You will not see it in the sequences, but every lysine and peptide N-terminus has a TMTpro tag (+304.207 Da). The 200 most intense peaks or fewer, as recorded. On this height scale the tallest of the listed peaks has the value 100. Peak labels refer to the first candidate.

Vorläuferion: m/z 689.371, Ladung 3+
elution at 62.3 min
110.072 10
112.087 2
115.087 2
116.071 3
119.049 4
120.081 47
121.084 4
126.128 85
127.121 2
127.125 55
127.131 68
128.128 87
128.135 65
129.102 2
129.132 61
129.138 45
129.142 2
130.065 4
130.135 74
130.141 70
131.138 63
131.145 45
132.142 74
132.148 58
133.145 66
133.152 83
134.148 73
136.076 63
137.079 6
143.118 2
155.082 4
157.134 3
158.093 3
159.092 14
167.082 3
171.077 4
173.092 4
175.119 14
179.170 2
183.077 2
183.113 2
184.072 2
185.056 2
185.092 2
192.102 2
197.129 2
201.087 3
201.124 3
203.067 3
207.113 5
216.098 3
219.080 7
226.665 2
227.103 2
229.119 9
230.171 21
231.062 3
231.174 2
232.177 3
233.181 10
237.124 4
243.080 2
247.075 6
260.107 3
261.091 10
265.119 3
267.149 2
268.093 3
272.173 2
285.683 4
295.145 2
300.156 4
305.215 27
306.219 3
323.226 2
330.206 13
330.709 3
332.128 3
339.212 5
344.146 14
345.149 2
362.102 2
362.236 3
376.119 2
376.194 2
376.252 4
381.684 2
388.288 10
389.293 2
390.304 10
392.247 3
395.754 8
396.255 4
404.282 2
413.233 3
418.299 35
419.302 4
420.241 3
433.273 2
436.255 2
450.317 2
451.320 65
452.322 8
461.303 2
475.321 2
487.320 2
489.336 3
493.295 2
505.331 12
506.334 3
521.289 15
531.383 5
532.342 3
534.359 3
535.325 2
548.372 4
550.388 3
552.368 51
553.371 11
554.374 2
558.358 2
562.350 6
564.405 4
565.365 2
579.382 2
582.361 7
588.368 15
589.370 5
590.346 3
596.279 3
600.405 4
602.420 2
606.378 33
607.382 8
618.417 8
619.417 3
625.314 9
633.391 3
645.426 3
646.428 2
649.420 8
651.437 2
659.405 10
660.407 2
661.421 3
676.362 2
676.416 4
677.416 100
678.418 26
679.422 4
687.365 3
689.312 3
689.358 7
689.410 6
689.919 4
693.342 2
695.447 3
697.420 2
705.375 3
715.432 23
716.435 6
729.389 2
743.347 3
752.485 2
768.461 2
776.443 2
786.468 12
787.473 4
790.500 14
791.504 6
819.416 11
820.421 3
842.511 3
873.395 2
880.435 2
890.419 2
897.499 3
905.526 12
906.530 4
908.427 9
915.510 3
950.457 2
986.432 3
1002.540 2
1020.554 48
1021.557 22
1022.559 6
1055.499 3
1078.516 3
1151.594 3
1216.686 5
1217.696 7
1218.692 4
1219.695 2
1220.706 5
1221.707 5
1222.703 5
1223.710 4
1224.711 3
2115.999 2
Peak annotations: 451.320 (y1+); 552.368 (y2+); 715.432 (y3+); 786.468 (y4+); 915.510 (y5+); 418.299 (b1+); 505.331 (b2+); 606.378 (b3+); 677.416 (b4+); 790.500 (b5+); 905.526 (b6+); 1020.554 (b7+); 1151.594 (b8+); 534.359 (y2-H2O+); 697.420 (y3-H2O+); 768.461 (y4-H2O+); 897.499 (y5-H2O+); 487.320 (b2-H2O+); 588.368 (b3-H2O+); 659.405 (b4-H2O+); 1002.540 (b7-H2O+); 390.304 (a1+); 649.420 (a4+); 155.082 (int TA-H2O); 173.092 (int TA); 183.077 (int EA-H2O); 201.087 (int EA); 201.124 (int ID-CO); 203.067 (int DD-CO); 219.080 (int DM-CO); 229.119 (int ID); 231.062 (int DD); 237.124 (int YT-CO); 243.080 (int ME-H2O); 247.075 (int DM); 261.091 (int ME); 265.119 (int YT); 300.156 (int AID); 332.128 (int MEA); 344.146 (int IDD); 362.102 (int DDM); 376.119 (int DME); 136.076 (imm Y); 305.215 (cleaved tag); 126.128 (reporter); 127.121 (reporter); 127.125 (reporter); 127.131 (reporter); 128.128 (reporter); 128.135 (reporter); 129.132 (reporter); 129.138 (reporter); 129.142 (reporter); 130.135 (reporter); 130.141 (reporter); 131.138 (reporter); 131.145 (reporter); 132.142 (reporter); 132.148 (reporter); 133.145 (reporter); 133.152 (reporter); 134.148 (reporter); 137.079 (imm Y isotope); 306.219 (cleaved tag isotope); 345.149 (int IDD isotope); 419.302 (b1+ isotope); 452.322 (y1+ isotope); 506.334 (b2+ isotope); 553.371 (y2+ isotope); 554.374 (y2+ 2nd isotope); 589.370 (b3-H2O+ isotope); 607.382 (b3+ isotope); 660.407 (b4-H2O+ isotope); 678.418 (b4+ isotope); 679.422 (b4+ 2nd isotope); 716.435 (y3+ isotope); 787.473 (y4+ isotope); 791.504 (b5+ isotope); 906.530 (b6+ isotope); 1021.557 (b7+ isotope); 1022.559 (b7+ 2nd isotope)
ID: ISTAIDDMEAYTK (0.99)
Formula: C78[13C]14H150N16[15N]4O30S
Theoretical neutral mass: 2065.0899 Da
Backbone bonds with an ion: 12 of 12
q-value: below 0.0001
Neutral mass: 2065.091 Da
Residues whose order the peaks leave open: none

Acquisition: Origin (species): Homo sapiens. Recorded for this sample: strain: LNCaP; material: nuclear lysate. The proteins were cleaved with trypsin. Which instrument and fragmentation? Orbitrap Exploris 480 and HCD.